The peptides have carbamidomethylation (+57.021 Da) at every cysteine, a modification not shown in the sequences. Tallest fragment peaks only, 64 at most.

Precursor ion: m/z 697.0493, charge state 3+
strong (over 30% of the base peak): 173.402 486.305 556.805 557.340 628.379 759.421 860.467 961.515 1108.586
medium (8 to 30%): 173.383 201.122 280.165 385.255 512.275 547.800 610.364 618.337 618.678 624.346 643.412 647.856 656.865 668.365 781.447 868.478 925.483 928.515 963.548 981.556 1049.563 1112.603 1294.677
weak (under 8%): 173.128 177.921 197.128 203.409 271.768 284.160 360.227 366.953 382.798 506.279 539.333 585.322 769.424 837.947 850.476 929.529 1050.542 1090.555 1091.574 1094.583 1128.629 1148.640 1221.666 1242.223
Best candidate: LSPVSLN[+0.9840]GVIFTTMAATPLR, 0.90
Formula: C94H157N23O28S | Precursor mass error: -1.4 ppm | Explained intensity: 58% | Cleavages seen: 10 of 19 | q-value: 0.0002 | Protein match: PBP domain-containing protein (FEAC_05050, A0A0D8FYS0) | Residues: 43-62 | Neutral mass: 2088.126 Da
Annotation: 173.13 -> a2 | 197.13 -> int(PV) | 201.12 -> b2 | 280.17 -> b3-H2O | 284.16 -> int(SPV) | 360.23 -> int(VIF) | 385.26 -> y3 | 486.31 -> y4 | 512.28 -> int(PVSLN[+0.9840]) | 539.33 -> y5-H2O | 557.34 -> y5 | 610.36 -> y6-H2O | 628.38 -> y6 | 759.42 -> y7 | 837.95 -> y16-H2O 2+ | 850.48 -> b9-H2O | 860.47 -> y8 | 868.48 -> b9 | 961.52 -> y9 | 963.55 -> b10-H2O | 981.56 -> b10 | 1108.59 -> y10 | 1128.63 -> b11 | 1221.67 -> y11

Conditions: Sampled organism(s): Ferrimicrobium acidiphilum DSM 19497. Sample details: run type: fraction series; strain: DSM 19497; material: cells; fraction: basic reverse phase fraction 06. The enzyme used for digestion was trypsin. Tandem mass spectra were obtained on Orbitrap Fusion by means of HCD fragmentation.